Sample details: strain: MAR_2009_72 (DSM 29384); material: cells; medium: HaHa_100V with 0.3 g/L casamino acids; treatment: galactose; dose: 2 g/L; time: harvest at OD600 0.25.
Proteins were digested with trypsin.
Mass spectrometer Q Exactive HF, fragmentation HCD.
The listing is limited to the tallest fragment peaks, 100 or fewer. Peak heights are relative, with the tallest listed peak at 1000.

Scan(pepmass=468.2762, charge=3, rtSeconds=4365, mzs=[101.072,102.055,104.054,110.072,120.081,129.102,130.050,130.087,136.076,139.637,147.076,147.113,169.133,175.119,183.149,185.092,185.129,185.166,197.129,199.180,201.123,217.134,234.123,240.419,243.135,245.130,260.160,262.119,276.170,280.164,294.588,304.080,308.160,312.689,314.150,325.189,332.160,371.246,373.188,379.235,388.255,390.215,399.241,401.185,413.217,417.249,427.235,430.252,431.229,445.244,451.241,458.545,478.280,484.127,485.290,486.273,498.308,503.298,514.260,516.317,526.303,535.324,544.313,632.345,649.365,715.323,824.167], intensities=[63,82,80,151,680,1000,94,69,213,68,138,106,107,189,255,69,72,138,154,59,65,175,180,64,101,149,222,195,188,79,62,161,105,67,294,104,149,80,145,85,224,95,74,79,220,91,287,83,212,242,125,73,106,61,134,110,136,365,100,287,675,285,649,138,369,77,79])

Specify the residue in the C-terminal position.
Glutamine, Q.

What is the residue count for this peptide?
It contains 12 residues.

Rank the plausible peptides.
VPFSIPINFKLQ (99%)

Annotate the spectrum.
y1 = 147.076, y2 = 260.160, y3 = 388.255, y4 = 535.324, y5 = 649.365, y5^2+ = 325.189, y7^2+ = 430.252, b2 = 197.129, b4 = 431.229, b5 = 544.313, y1-17 = 130.050, y2-17 = 243.135, y5-17 = 632.345, y8-17^2+ = 478.280, b4-18 = 413.217, b5-18 = 526.303, a2 = 169.133, a5 = 516.317, int(PFS-18) = 314.150, int(PFS) = 332.160, int(NFK) = 390.215, int(PFSI) = 445.244, int(INFK) = 503.298, imm. Q = 101.072, imm. F = 120.081

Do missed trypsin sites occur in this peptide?
missed=1; after K10.